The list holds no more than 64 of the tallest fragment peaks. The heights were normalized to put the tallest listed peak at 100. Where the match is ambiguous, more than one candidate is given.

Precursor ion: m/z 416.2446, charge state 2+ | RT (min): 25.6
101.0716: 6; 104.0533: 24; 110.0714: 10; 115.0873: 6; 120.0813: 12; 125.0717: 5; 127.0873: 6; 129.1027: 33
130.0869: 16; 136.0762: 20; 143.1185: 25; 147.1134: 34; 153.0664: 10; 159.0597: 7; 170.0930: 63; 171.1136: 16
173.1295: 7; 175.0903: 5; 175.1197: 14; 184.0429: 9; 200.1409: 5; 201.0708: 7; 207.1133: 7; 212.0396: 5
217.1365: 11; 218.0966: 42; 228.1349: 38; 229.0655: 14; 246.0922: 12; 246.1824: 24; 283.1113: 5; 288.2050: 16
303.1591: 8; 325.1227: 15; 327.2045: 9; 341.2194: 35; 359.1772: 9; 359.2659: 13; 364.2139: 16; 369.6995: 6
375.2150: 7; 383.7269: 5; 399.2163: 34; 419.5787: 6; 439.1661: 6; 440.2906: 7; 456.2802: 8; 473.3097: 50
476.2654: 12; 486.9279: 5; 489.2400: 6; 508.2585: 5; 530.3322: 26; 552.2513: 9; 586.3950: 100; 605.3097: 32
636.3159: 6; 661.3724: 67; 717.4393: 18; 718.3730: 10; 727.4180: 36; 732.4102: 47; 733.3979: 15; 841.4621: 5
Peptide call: NMLNLVK
Confidence: 0.99
Modifications: none
Calculated mass: 830.4684 Da
Cleavages seen: 6 of 6
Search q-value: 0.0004
Organism: Methanococcus maripaludis
Peak identities:
* 104.05 = imm M
* 129.10 = y1-H2O+
* 130.09 = y1-NH3+
* 147.11 = y1+
* 218.10 = a2+
* 229.07 = b2-NH3+
* 246.09 = b2+
* 246.18 = y2+
* 327.20 = internal NLV
* 341.22 = internal LNL
* 359.18 = b3+
* 359.27 = y3+
* 440.29 = internal LNLV
* 456.28 = y4-NH3+
* 473.31 = y4+
* 586.40 = y5+
* 717.44 = y6+

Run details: Organisms in this study: Nitratidesulfovibrio vulgaris str. Hildenborough and Methanococcus maripaludis S2. The sample: material: whole cells; medium: CCMA medium, anaerobic, 37 °C; time: stationary phase. Proteins were cut into peptides with trypsin. Fragmentation: HCD; instrument: Orbitrap Exploris 480.